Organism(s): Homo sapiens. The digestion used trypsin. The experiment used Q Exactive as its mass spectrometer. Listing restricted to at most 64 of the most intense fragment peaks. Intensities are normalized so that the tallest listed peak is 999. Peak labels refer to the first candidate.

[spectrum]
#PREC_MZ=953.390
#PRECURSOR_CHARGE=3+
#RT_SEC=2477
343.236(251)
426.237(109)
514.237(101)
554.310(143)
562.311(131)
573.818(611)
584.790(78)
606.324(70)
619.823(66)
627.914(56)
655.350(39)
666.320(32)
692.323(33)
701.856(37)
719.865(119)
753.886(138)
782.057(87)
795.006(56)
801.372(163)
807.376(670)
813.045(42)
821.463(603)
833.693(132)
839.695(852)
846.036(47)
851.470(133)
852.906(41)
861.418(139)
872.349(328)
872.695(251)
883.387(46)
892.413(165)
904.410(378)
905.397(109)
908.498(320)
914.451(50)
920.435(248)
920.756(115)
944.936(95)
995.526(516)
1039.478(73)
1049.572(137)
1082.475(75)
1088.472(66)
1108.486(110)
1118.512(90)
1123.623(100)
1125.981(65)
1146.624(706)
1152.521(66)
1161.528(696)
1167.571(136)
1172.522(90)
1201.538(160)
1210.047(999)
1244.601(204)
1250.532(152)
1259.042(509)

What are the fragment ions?
y(4) 554.310; y(10)++ 562.311; y(11)++ 619.823; y(12)++ 655.350; y(13)++ 719.865; y(7) 821.463; y(15)++ 852.906; y(16)-H3PO4++ 861.418; y(8) 908.498; y(9) 995.526; y(20)-H3PO4++ 1088.472; y(10) 1123.623; y(22)-H2O++ 1250.532; y(23)-H3PO4++ 1259.042

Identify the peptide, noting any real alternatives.
DQPPFGDS[Phospho]DDS[Phospho]VEADKSSPGIHLER (prob. 99%)

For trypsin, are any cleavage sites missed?
Number missed: 1, directly after K16.

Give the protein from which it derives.
Mediator of DNA damage checkpoint protein 1 (MDC1, Q14676), residues 488 to 512.

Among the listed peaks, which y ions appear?
y4, y7, y8, y9, y10, y11, y12, y13 and y15.